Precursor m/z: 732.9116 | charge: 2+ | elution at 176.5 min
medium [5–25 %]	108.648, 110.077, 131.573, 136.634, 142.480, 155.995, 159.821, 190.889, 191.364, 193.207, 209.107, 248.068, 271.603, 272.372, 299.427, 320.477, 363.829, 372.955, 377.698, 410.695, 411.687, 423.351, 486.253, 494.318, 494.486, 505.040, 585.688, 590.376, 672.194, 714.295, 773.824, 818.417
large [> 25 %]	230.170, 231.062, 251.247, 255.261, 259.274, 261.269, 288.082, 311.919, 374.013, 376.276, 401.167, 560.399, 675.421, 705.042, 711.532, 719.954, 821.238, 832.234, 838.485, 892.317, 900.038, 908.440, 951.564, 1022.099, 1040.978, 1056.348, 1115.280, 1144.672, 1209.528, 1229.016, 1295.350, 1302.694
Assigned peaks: y1 +K[TMT6plex] 376.276, y3 +AI 560.399, y4 +D 675.421, y5 +Y 838.485, y6 +L 951.564, b2 +DD 231.062, b3 +G 288.082, b4 +L 401.167, cleaved tag 230.170
Assignment: DDGLLLYDAIK[TMT6plex] [secure]
Monoisotopic mass: 1463.8075 Da | Mass error: +0.8 ppm | Intensity explained: 26% | Cleavages seen: 8 of 10 | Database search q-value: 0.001 | Observed mass: 1463.809 Da | Order not fixed by the main ion series: A9-I10

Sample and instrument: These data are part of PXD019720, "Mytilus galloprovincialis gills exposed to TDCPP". Origin (species): Mytilus galloprovincialis. Conditions of this sample: run type: fraction series; material: gills; mixed conditions: control, solvent control (acetone) and TDCPP 10 µg/L at 7 and 28 days; extract: high pH reversed-phase peptide fraction; fraction: fraction 2. Cleaved with trypsin. The data come from LTQ Orbitrap Elite.